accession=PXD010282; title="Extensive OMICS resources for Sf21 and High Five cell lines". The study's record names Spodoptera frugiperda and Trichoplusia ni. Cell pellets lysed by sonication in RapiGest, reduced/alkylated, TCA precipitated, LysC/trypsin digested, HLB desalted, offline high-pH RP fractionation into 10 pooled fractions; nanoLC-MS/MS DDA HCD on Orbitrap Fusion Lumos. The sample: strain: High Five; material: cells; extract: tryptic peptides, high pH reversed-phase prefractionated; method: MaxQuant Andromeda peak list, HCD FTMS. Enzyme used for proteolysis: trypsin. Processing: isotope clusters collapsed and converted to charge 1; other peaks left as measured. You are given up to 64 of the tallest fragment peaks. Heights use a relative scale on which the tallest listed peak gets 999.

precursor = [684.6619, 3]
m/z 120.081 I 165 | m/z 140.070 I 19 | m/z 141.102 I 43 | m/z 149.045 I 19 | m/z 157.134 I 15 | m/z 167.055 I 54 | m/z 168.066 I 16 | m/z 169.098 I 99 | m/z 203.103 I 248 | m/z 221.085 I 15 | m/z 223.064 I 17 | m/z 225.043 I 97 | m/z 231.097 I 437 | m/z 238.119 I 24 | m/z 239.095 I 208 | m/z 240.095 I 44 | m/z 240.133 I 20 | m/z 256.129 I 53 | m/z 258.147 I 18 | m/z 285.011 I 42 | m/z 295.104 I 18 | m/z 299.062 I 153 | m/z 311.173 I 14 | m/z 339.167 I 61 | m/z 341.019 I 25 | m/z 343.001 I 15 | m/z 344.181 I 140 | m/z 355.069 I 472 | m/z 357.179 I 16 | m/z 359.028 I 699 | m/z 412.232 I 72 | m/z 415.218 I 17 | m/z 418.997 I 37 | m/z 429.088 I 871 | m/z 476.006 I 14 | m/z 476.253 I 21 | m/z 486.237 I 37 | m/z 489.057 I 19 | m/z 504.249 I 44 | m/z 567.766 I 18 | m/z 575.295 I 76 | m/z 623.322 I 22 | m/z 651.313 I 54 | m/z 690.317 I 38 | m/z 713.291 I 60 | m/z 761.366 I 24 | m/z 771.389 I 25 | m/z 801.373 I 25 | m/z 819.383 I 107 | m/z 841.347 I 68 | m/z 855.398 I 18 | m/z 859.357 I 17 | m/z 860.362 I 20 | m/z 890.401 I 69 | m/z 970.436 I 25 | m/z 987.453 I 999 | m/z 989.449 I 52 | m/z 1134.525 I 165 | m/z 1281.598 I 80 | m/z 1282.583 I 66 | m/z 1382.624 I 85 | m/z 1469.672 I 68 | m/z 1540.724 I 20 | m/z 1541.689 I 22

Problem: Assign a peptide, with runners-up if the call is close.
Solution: TEIAPASTFFPAEDYHQK, confident, 99%

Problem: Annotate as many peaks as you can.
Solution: [(412.232, "y3 +HQK"), (575.295, "y4 +Y"), (690.317, "y5 +D"), (890.401, "y7 +AE"), (987.453, "y8 +P"), (1134.525, "y9 +F"), (567.766, "y9++"), (1281.598, "y10 +F"), (1469.672, "y12 +ST"), (819.383, "y14++ +PA"), (231.097, "b2 +TE"), (344.181, "b3 +I"), (415.218, "b4 +A"), (771.389, "b8"), (258.147, "y2-NH3"), (970.436, "y8-NH3"), (203.103, "a2"), (141.102, "internal-AP-CO"), (169.098, "internal-AP"), (238.119, "internal-PAS-H2O"), (240.133, "internal-APA"), (256.129, "internal-PAS"), (357.179, "internal-PAST"), (504.249, "internal-PASTF"), (651.313, "internal-PASTFF"), (713.291, "internal-PAEDYH"), (120.081, "imm F")]